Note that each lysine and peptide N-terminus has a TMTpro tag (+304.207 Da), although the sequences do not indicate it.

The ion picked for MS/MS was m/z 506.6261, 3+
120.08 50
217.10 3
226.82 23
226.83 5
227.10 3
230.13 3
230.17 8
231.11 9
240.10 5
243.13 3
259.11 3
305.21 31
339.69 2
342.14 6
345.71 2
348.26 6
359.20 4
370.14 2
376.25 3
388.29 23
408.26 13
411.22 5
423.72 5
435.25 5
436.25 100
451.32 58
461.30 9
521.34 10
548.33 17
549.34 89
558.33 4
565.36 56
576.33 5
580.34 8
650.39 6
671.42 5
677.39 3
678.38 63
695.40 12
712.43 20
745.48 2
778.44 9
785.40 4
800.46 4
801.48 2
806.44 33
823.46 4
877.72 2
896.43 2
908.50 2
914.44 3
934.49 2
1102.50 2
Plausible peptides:
#1 MLEQFNK (prob. 65%)
#2 MIEQFNK (prob. 35%)
Mass alone cannot separate the I and L versions.
Observed mass: 1516.856 Da
Fragment matches (first sequence): b1 436.25 | b2 549.34 | b3 678.38 | y1 451.32 | y2 565.36 | imm F 120.08 | b4 806.44 | cleaved tag 305.21 | y3 712.43 | y2-NH3 548.33 | a1 408.26 | y3-NH3 695.40 | a2 521.34 | a4 778.44 | a3 650.39 | y4-NH3 823.46 | LE internal 243.13

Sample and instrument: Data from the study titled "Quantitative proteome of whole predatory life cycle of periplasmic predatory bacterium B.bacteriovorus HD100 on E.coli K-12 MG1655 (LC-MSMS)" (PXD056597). The sample was prepared from Bdellovibrio bacteriovorus HD100. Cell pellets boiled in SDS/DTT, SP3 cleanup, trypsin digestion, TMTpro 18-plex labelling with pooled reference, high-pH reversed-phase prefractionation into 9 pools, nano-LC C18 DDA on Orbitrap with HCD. Recorded for this sample: strain: HD100 and K-12 MG1655; material: cell pellet; genotype: wild type; medium: Ca/HEPES buffer. enzyme=trypsin. Instrument for these spectra: Orbitrap Fusion Lumos.